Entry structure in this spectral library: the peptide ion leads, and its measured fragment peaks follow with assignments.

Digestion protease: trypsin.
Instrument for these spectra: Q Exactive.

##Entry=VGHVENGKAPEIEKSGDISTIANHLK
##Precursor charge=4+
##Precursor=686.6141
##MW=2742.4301
1. 1255.6598 9 = y12
2. 926.4980 8 = y17^2
3. 923.4396 8
4. 892.4680 10 = b9
5. 883.4994 29 = y8
6. 874.4521 17 = b9-18
7. 856.4108 10
8. 854.4534 11
9. 821.4230 12 = b8
10. 813.4373 7 = y15^2
11. 796.4707 23 = y7
12. 779.4312 8 = y7-17
13. 737.3913 7
14. 710.3604 10
15. 695.4247 19 = y6
16. 693.3303 14 = b7
17. 636.3100 7 = b6
18. 599.3129 9
19. 582.3365 41 = y5
20. 581.3011 8
21. 565.3112 9 = y5-17
22. 522.2649 13 = b5
23. 511.3066 11 = y4
24. 504.7460 12
25. 482.2356 9
26. 469.2305 14 = int(PEIE)
27. 448.2025 17
28. 446.7343 8 = b9^2
29. 437.7309 8 = b9-18^2
30. 436.2297 14 = int(IANH)
31. 428.7046 9
32. 397.2562 13 = y3
33. 393.2250 17 = b4
34. 368.6904 8
35. 365.2331 10
36. 359.6841 7
37. 340.1873 13 = int(PEI)
38. 323.1438 10 = int(ANH)
39. 294.1555 67 = b3
40. 260.1970 12 = y2
41. 260.0868 7 = int(SGD)
42. 251.1505 10 = int(HL)
43. 240.1340 18
44. 237.1357 12 = int(HV)
45. 229.1179 8 = int(VE)
46. 227.1025 38 = int(PE)
47. 226.1188 8
48. 215.1390 15 = int(TI)
49. 209.1397 11 = int(HV-28)
50. 201.1238 11 = int(IS)
51. 199.1078 18 = int(PE-28)
52. 195.0876 22 = int(GH)
53. 187.1440 30 = int(TI-28)
54. 187.1086 8
55. 187.0719 7
56. 186.1240 9 = int(GK)
57. 175.1192 8
58. 169.0973 9 = int(AP)
59. 147.1125 13 = y1
60. 141.1022 7 = int(AP-28)
61. 136.0757 17
62. 130.0866 9 = y1-17
63. 129.1023 100 = a2
64. 120.0808 9
Confidence in the match: 0.99

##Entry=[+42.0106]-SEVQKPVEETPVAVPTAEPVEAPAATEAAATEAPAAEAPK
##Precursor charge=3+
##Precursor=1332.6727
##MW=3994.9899
1. 2063.0281 25 = y22
2. 1934.9574 15
3. 1933.9828 15 = b18
4. 1737.8464 21
5. 1666.8280 86 = y18
6. 1535.7831 68 = b14
7. 1518.7891 13
8. 1498.7379 17 = y16
9. 1436.7255 20 = b13
10. 1427.6968 22 = y15
11. 1326.6565 13 = y14
12. 1197.6198 23 = y13
13. 1169.5573 38 = b10
14. 1151.5636 17 = b10-18
15. 1126.5750 36 = y12
16. 1068.5187 14 = b9
17. 1055.5378 40 = y11
18. 1050.5714 19
19. 984.4940 52 = y10
20. 922.4849 27
21. 883.4435 40 = y9
22. 812.3930 14
23. 810.4353 26 = b7
24. 795.3882 42
25. 754.4107 53 = y8
26. 724.3498 18
27. 683.3713 100 = y7
28. 612.2994 21
29. 595.3082 22 = int(PTAEPV)
30. 594.2868 15
31. 576.2814 15 = b10-18^2
32. 556.2602 18 = int(PVEET)
33. 541.2619 27 = int(PAATEA)
34. 523.2527 13
35. 511.2519 16
36. 486.2192 12 = b4
37. 470.2256 16 = int(PAATE)
38. 440.2115 36 = int(PAAEA)
39. 399.1874 89 = int(PTAE)
40. 397.2073 63 = b7-17^2
41. 371.1918 19
42. 369.1768 16 = int(EAPA)
43. 358.1608 46 = b3
44. 330.1643 15 = a3
45. 326.1711 52 = int(PVE)
46. 323.1696 18
47. 315.2029 40 = y3
48. 302.1345 13 = int(TAE)
49. 270.1442 26 = int(PTA)
50. 268.1653 27 = int(PVA)
51. 259.0914 15 = b2
52. 257.1603 19 = int(QK)
53. 252.1341 20 = int(PTA-18)
54. 244.1657 50 = y2
55. 241.0824 19 = b2-18
56. 240.1341 42 = int(APA)
57. 199.1077 27 = int(TP)
58. 197.1287 36 = int(PV)
59. 181.0968 18 = int(TP-18)
60. 169.1333 46 = int(PV-28)
61. 169.0971 25 = int(AP)
62. 152.0566 29
63. 147.1128 14 = y1
64. 136.0613 19
Confidence in the match: 0.99

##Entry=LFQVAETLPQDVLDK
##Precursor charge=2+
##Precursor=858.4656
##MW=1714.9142
1. 1327.7139 8 = y12
2. 1228.6389 18 = y11
3. 1157.6031 10 = y10
4. 1028.5605 15 = y9
5. 927.5189 14 = y8
6. 840.5123 7
7. 822.5089 16
8. 814.4305 100 = y7
9. 804.5015 15
10. 796.4181 7 = y7-18
11. 668.3239 26 = int(PQDVLD)
12. 589.3187 14 = y5
13. 553.2986 18 = int(PQDVL)
14. 525.3051 8
15. 494.2209 5
16. 488.2941 7
17. 474.2935 19 = y4
18. 454.2206 5
19. 440.2130 37 = int(PQDV)
20. 412.2179 13
21. 397.2077 6
22. 389.2186 53 = b3
23. 375.2242 13 = y3
24. 341.1455 43 = int(PQD)
25. 299.1724 8 = int(QVA)
26. 284.1254 10
27. 276.1342 32 = int(FQ)
28. 262.1389 14 = y2
29. 261.1597 32 = b2
30. 247.0813 9
31. 245.1308 5
32. 245.0756 6
33. 244.0927 8 = int(QD)
34. 243.1323 6
35. 233.1651 40 = a2
36. 229.1163 6 = int(LD)
37. 229.0710 14
38. 228.1341 15 = int(QV)
39. 227.1016 6
40. 226.1185 21 = int(PQ)
41. 217.1340 6
42. 215.1395 8 = int(TL)
43. 213.1598 5 = int(VL)
44. 213.0867 11
45. 211.1443 6 = int(LP)
46. 205.0704 14
47. 201.1232 5 = int(LD-28)
48. 201.0874 9 = int(AE)
49. 200.1395 22 = int(QV-28)
50. 187.1080 11
51. 187.0598 30
52. 185.1285 5
53. 183.1494 7 = int(LP-28)
54. 183.1130 13
55. 182.1296 7
56. 171.1127 7 = int(VA)
57. 169.0494 21
58. 157.1338 5
59. 147.1127 8 = y1
60. 145.0495 6
61. 136.0756 10
62. 129.1024 16 = y1-18
63. 127.0391 44
64. 120.0810 40 = Imm-F
Confidence in the match: 0.99

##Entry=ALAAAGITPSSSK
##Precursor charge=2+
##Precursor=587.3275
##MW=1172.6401
1. 1008.5450 21
2. 776.4072 59 = y8
3. 606.3074 26 = y6
4. 505.2601 100 = y5
5. 256.1656 56 = b3
6. 253.6752 18
7. 185.1279 100 = b2
8. 157.1333 83 = a2
9. 147.1117 24 = y1
10. 136.0760 18
11. 129.1022 21 = y1-18
Confidence in the match: 0.99

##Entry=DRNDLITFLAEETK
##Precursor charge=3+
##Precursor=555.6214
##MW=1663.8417
1. 975.4861 6 = b8
2. 947.4930 6 = a8
3. 938.4819 9 = y8
4. 837.4358 11 = y7
5. 828.4202 9 = b7
6. 810.4093 22 = b7-18
7. 800.4226 4 = a7
8. 784.4008 6
9. 727.3727 20 = b6
10. 699.3795 12 = a6
11. 690.3661 28 = y6
12. 614.2892 74 = b5
13. 593.3068 3
14. 586.2918 4 = a5
15. 577.2827 40 = y5
16. 559.2719 3 = y5-18
17. 506.2451 12 = y4
18. 501.2051 100 = b4
19. 499.2584 4 = int(RNDL)
20. 488.2339 9 = y4-18
21. 484.1780 6 = b4-17
22. 465.2445 6 = y12^3
23. 443.2137 3 = int(LAEE)
24. 431.1779 4 = int(AEET)
25. 429.2198 6
26. 386.1785 11 = b3
27. 377.2030 9 = y3
28. 362.2069 5 = int(ITF)
29. 359.1924 18 = y3-18
30. 330.1293 8 = int(AEE)
31. 314.1680 4
32. 313.1546 7
33. 298.1034 3
34. 293.6511 6
35. 274.1885 5
36. 272.1347 3 = b2
37. 261.1599 7 = int(FL)
38. 259.0912 5 = int(EE)
39. 255.1090 4 = b2-17
40. 249.1234 16 = int(TF)
41. 248.1604 28 = y2
42. 243.1335 10
43. 241.0816 4 = int(EE-18)
44. 233.1650 10 = int(FL-28)
45. 230.1498 7 = y2-18
46. 229.1545 8
47. 227.1757 4 = int(LI)
48. 221.1284 28 = int(TF-28)
49. 216.3667 3
50. 215.1390 10 = int(IT)
51. 213.0873 4
52. 201.1214 4
53. 201.0870 13 = int(AE)
54. 197.1287 4 = int(IT-18)
55. 185.1285 6 = int(LA)
56. 173.0923 5 = int(AE-28)
57. 166.0863 5
58. 157.1338 4 = int(LA-28)
59. 147.1127 9 = y1
60. 136.0758 3
61. 130.0864 5 = y1-17
62. 129.1024 13 = y1-18
63. 120.0810 72 = Imm-F
64. 120.0653 3
Confidence in the match: 0.99